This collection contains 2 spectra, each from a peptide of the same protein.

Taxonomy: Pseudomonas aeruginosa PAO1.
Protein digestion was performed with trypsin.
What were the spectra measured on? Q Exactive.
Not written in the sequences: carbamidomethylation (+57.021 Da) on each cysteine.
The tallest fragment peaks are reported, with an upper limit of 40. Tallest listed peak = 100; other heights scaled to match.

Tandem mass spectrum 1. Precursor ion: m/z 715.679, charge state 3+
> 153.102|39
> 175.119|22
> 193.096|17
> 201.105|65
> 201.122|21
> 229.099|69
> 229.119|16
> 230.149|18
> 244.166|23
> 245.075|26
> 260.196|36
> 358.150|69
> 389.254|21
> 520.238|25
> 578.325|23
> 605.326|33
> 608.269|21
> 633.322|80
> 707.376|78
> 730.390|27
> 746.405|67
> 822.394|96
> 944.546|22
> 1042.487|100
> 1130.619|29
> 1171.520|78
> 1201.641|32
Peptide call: FKDEIIPMEGYDENGFLK
Estimated confidence: secure
Peak labels:
- 1042.487: y(9)
- 822.394: y(7)
- 633.322: b(5)
- 1171.520: y(10)
- 229.099: int(PM)
- 746.405: b(6)
- 201.105: int(PM-28)
- 260.196: y(2)
- 605.326: a(5)
- 245.075: int(DE)
- 520.238: b(4)
- 578.325: y(5)
- 389.254: y(3)-18

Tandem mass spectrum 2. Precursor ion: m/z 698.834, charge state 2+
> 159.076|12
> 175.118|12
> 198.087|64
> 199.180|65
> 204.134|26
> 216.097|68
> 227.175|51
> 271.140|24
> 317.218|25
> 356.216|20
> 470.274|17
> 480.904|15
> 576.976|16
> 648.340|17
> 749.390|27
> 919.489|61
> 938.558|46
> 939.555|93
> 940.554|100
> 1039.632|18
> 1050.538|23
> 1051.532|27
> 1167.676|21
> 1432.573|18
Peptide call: ASGMMGLTAEMLGK
Estimated confidence: secure
Peak labels:
- 216.097: b(3)
- 198.087: b(3)-18
- 919.489: y(9)
- 749.390: y(7)
- 1051.532: y(10) M+1
- 204.134: y(2)
- 317.218: y(3)
- 1050.538: y(10)
- 648.340: y(6)
- 159.076: b(2)

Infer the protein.
3-ketoacyl-CoA thiolase (fadA, Q9HZJ3).

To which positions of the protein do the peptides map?
ASGMMGLTAEMLGK (147-160), FKDEIIPMEGYDENGFLK (189-206).

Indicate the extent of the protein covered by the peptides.
They cover 32 of 391 residues (8%).